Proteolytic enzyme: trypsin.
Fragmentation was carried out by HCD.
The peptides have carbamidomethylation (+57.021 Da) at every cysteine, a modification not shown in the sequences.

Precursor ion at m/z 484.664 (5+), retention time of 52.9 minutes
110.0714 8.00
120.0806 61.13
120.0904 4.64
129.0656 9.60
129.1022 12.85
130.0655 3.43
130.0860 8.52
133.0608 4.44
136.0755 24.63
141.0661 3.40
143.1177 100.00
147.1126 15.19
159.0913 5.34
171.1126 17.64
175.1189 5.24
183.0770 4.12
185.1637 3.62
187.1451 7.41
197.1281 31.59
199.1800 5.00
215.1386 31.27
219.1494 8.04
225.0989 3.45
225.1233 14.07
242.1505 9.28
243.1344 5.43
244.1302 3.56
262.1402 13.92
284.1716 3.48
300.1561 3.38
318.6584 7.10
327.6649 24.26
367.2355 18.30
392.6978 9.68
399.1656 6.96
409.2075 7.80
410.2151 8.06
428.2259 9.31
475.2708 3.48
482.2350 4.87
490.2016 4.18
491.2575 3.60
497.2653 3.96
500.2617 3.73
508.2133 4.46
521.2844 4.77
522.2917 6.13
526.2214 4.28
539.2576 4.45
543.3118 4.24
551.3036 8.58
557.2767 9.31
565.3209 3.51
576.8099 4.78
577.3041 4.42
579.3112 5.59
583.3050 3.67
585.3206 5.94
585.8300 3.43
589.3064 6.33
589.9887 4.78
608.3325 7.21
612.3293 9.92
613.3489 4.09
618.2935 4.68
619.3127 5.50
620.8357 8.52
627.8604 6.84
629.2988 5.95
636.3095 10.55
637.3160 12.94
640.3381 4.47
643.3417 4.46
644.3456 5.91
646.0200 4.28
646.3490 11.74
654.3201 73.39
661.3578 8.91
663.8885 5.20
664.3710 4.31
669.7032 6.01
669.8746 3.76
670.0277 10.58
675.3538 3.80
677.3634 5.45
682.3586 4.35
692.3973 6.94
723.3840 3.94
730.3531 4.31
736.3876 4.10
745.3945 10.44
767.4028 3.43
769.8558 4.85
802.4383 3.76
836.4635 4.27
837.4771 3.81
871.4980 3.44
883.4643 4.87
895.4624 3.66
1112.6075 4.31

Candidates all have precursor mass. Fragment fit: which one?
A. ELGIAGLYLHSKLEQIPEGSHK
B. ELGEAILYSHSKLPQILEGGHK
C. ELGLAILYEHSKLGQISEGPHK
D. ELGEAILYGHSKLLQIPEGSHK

Best fit: A
Matched ions (b and y): 16 for A, 7 for B, 11 for C and 11 for D.

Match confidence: 99%
Peak labels: 147.1126 y1+; 284.1716 y2+; 428.2259 y4+; 557.2767 y5+; 654.3201 y6+; 327.6649 y6++; 767.4028 y7+; 895.4624 y8+; 745.3945 y13++; 497.2653 y13+++; 883.4643 y15++; 589.3064 y15+++; 646.0200 y17+++; 669.7032 y18+++; 243.1344 b2+; 300.1561 b3+; 129.1022 y1-H2O+; 130.0860 y1-NH3+; 410.2151 y4-H2O+; 539.2576 y5-H2O+; 636.3095 y6-H2O+; 318.6584 y6-H2O++; 736.3876 y13-H2O++; 225.1233 b2-H2O+; 215.1386 a2+; 242.1505 int(GIA); 508.2133 int(PEGSH); 110.0714 immonium H; 136.0755 immonium Y